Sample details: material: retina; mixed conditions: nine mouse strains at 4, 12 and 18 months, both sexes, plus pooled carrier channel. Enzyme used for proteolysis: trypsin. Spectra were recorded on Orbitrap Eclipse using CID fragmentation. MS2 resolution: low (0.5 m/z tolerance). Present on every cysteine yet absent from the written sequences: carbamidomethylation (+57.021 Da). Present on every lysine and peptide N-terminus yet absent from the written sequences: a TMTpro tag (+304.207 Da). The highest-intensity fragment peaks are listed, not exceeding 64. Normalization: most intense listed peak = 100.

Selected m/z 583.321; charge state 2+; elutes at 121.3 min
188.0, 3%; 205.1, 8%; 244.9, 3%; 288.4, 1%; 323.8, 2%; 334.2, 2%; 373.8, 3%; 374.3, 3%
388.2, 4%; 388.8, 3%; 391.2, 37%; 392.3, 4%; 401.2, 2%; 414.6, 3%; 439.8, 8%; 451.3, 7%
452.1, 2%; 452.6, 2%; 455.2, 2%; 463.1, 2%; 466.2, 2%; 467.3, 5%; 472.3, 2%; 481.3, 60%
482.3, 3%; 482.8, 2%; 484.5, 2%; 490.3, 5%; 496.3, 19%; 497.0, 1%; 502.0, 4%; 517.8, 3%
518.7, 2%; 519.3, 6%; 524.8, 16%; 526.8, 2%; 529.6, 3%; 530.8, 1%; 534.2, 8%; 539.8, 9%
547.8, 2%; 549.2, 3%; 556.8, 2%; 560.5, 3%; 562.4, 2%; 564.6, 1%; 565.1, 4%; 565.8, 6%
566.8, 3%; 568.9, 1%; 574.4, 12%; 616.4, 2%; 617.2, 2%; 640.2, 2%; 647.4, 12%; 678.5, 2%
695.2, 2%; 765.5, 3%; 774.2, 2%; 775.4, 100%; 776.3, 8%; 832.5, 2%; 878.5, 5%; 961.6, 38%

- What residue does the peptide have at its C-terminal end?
  Tryptophan, written W.

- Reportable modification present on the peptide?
  Modifications to report: none.

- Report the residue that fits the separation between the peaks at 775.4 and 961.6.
  Measured gap 186.2 versus residue mass 186.1: a match to tryptophan (W).

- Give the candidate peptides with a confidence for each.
  TGALQWW
ID confidence: secure, 98%

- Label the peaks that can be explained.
  205.1 y1 | 391.2 y2 | 519.3 y3 | 534.2 b3 | 647.4 b4 | 775.4 b5 | 961.6 b6 | 574.4 precursor-H2O++ | 392.3 y2 isotope | 776.3 b5 isotope

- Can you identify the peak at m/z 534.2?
  The m/z 534.2 peak is b3, meaning the first 3 residues (TGA), charge 1+.

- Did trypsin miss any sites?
  The peptide contains none.